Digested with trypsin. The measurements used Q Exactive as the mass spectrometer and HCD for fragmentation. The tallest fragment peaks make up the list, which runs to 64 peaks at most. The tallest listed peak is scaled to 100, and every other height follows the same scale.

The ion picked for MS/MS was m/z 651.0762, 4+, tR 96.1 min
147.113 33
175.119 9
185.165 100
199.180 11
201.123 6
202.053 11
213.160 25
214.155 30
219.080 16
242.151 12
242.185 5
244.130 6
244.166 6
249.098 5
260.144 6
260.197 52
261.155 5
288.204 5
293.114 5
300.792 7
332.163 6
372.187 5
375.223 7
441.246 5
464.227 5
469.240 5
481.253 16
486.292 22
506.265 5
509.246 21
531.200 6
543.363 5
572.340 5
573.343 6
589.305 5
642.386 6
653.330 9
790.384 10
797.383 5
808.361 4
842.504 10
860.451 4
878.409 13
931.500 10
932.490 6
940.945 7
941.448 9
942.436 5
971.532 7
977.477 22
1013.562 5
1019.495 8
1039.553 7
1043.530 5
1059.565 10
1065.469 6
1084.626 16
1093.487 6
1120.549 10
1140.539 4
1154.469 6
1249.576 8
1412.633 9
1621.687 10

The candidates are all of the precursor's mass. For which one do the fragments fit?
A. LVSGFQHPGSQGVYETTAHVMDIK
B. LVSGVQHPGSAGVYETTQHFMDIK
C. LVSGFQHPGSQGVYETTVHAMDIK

B. Looking at matched b and y ions, we get 5 for A, 12 for B and 5 for C.

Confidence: 99%
Interpreted peaks:
147.11	y1
185.17	a2
213.16	b2
242.19	y2-H2O
244.13	internal VSG
260.20	y2
372.19	internal SGVQ
375.22	y3
469.24	internal PGSAGV
506.27	y4
531.20	internal HFMD
653.33	y5
790.38	y6
940.95	y17++
941.45	y17++ 13C
1019.50	y8
1120.55	y9
1249.58	y10
1412.63	y11
Probably co-isolated: AM(+15.99)LESIGVPLEK (2+), giving b2 219.08, b3 332.16, y4 486.29, y6 642.39, y10 1084.63